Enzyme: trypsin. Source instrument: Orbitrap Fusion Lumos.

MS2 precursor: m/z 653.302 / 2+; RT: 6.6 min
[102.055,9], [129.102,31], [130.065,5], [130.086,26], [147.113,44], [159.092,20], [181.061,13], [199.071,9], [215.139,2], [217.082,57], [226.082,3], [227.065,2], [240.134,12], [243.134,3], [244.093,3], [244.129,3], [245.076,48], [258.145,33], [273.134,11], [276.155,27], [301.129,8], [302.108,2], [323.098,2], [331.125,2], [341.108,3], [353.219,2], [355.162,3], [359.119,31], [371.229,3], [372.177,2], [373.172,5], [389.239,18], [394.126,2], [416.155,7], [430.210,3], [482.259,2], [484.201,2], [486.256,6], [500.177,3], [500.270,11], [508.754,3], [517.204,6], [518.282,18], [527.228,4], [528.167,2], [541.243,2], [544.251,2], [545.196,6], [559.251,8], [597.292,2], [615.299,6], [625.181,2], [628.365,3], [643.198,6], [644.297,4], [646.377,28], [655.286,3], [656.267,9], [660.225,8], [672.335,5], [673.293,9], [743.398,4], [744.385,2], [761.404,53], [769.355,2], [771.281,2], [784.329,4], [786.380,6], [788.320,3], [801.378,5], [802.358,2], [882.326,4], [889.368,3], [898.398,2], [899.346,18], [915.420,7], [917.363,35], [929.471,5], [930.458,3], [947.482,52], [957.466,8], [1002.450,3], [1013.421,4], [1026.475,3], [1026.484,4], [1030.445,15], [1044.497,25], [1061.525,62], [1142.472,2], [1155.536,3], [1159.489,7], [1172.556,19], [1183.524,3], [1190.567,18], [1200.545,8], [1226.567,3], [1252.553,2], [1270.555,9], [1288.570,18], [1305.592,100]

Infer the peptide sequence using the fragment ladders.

From precursor m/z 653.302 and charge 2+, the neutral mass comes to 1304.589 Da.

y-ion ladder, read starting at the C-terminus, from H2O plus a proton (19.018):
y1 147.113: +128.095 = K
y2 276.155: +129.042 = E
y3 389.239: +113.084 = L/I
y4 518.282: +129.043 = E
y5 646.377: +128.095 = K
y6 761.404: +115.027 = D
y7 947.482: +186.078 = W
y8 1061.525: +114.043 = N
y9 1190.567: +129.042 = E
Mass difference, last y ion to MH+: 115.03 = D

Start at 1.007 (a proton) and follow the b series from the N-terminus:
b2 245.076: +244.069 = a gap that could be D + E, or M(+15.99) + P
b3 359.119: +114.043 = N
b4 545.196: +186.077 = W
b5 660.225: +115.029 = D
b6 788.320: +128.095 = K
b7 917.363: +129.043 = E
b8 1030.445: +113.082 = L/I
b9 1159.489: +129.044 = E
Mass difference, last b ion to MH+ minus H2O: 128.10 = K

Match = DENWDKEIEK, mass (calc.) = 1304.588 Da. The steps do not tell L from I, so the letters chosen there are not shown by the ladders.

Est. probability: 0.99
Explained peaks: 102.055 (imm. E) | 129.102 (y1-H2O) | 130.086 (y1-NH3) | 147.113 (y1) | 159.092 (imm. W) | 215.139 (int. EI-CO) | 217.082 (a2) | 226.082 (int. EN-H2O) | 227.065 (b2-H2O) | 243.134 (int. EI) | 244.093 (int. EN) | 244.129 (int. DK) | 245.076 (b2) | 258.145 (y2-H2O) | 273.134 (int. NW-CO) | 276.155 (y2) | 301.129 (int. NW) | 331.125 (a3) | 341.108 (b3-H2O) | 355.162 (int. DKE-H2O) | 359.119 (b3) | 371.229 (y3-H2O) | 372.177 (int. EIE) | 373.172 (int. DKE) | 389.239 (y3) | 416.155 (int. NWD) | 430.210 (int. WDK) | 486.256 (int. DKEI) | 500.270 (y4-H2O) | 517.204 (a4) | 518.282 (y4) | 528.167 (b4-NH3) | 544.251 (int. NWDK) | 545.196 (b4) | 559.251 (int. WDKE) | 628.365 (y5-H2O) | 643.198 (b5-NH3) | 644.297 (prec-H2O²⁺) | 646.377 (y5) | 660.225 (b5) | 743.398 (y6-H2O) | 761.404 (y6) | 788.320 (b6) | 889.368 (a7) | 899.346 (b7-H2O) | 917.363 (b7) | 929.471 (y7-H2O) | 930.458 (y7-NH3) | 947.482 (y7) | 1002.450 (a8) | 1013.421 (b8-NH3) | 1030.445 (b8) | 1044.497 (y8-NH3) | 1061.525 (y8) | 1142.472 (b9-NH3) | 1159.489 (b9) | 1172.556 (y9-H2O) | 1190.567 (y9) | 1305.592 (prec)